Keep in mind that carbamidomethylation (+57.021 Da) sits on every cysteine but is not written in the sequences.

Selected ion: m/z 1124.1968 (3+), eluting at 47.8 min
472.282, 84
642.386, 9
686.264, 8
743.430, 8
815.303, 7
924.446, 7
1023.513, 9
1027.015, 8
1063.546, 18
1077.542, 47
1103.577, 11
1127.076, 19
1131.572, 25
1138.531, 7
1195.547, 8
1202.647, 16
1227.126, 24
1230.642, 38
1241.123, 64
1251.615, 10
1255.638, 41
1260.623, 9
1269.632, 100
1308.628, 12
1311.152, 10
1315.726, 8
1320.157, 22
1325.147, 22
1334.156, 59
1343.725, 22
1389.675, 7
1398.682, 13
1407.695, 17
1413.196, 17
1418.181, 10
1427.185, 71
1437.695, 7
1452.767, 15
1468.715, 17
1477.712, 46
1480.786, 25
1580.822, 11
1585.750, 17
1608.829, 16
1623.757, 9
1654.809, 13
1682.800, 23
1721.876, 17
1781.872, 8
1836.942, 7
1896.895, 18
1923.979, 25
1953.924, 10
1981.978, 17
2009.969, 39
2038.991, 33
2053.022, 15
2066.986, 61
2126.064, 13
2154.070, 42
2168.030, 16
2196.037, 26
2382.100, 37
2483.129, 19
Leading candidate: AESETGEEGPMVTESDIQHIVSS[Formyl]WTGIPVEK
Assignment confidence: 45%
Next best: AESETGEEGPMVTESDIQHIVS[Formyl]SWTGIPVEK 45%
Localization is not certain.
Protein match: Chaperone protein ClpC1, chloroplastic (CLPC1, Q9FI56)
Taxon: Arabidopsis thaliana
Precursor neutral mass: 3369.569 Da
Labelled peaks (best match):
y4	472.28
y6	642.39
b7-H2O	686.26
y7	743.43
b8-H2O	815.30
y18^2	1027.02
y19^2	1077.54
y20^2	1127.08
y10	1131.57
y11	1230.64
y22^2	1241.12
y23-H2O^2	1260.62
y23^2	1269.63
y24-H2O^2	1325.15
y24^2	1334.16
y12	1343.73
y25-H2O^2	1389.68
y25^2	1398.68
y26-H2O^2	1418.18
y26^2	1427.19
y27-H2O^2	1468.72
y27^2	1477.71
y13	1480.79
y29^2	1585.75
y14	1608.83
y16	1836.94
y17	1923.98
y18	2053.02
y19	2154.07

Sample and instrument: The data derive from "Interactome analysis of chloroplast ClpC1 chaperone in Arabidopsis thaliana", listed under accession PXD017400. The sample analysed here came from Arabidopsis thaliana. Strep-Tactin XT affinity purification, SDS-PAGE, 6 gel slices per lane, in-gel trypsin digestion, nanoLC C18 100 min gradient, Q Exactive data-dependent MS/MS. Sample details: material: rosette leaf, StrepTactin affinity eluate. Protease used: trypsin. MS used: Q Exactive.